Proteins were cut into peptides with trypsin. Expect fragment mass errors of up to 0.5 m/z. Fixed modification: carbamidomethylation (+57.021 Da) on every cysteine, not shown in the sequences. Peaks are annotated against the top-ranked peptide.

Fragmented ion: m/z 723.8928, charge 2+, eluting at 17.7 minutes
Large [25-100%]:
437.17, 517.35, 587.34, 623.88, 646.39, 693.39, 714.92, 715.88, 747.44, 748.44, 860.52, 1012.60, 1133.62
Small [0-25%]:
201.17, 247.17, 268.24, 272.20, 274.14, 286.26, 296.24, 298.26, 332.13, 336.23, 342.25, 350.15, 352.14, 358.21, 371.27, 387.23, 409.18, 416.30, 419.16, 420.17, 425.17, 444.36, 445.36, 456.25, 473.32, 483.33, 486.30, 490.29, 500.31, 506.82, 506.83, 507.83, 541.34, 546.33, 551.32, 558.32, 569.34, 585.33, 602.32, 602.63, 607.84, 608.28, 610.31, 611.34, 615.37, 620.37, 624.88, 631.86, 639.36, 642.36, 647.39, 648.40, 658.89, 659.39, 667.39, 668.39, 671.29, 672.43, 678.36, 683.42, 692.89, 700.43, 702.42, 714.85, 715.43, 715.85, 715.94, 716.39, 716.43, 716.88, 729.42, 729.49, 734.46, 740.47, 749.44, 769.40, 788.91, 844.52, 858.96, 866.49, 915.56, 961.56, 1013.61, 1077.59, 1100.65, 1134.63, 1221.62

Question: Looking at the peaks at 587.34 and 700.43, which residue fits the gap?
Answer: A difference of 113.09 is observed; it matches leucine or isoleucine (L/I), residue mass 113.08.

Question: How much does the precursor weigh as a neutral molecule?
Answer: The neutral mass is 1445.771 Da, from (m/z − 1.00728) × 2.

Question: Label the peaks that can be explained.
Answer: {"b2": 201.17, "a3": 286.26, "b3-H2O": 296.24, "b4": 371.27, "y3": 416.30, "b5": 486.30, "y4-NH3": 500.31, "y4": 517.35, "b6-H2O": 569.34, "b6": 587.34, "y11++": 623.88, "y5": 646.39, "y12++": 667.39, "b7": 700.43, "p-H2O++": 714.92, "y6-H2O": 729.42, "y6": 747.44, "y6 13C": 748.44, "y7": 860.52, "y8": 961.56, "y10": 1133.62, "y10 13C": 1134.63}

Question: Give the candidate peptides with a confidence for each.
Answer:
1) LSIGDTLTETQIR [almost certain]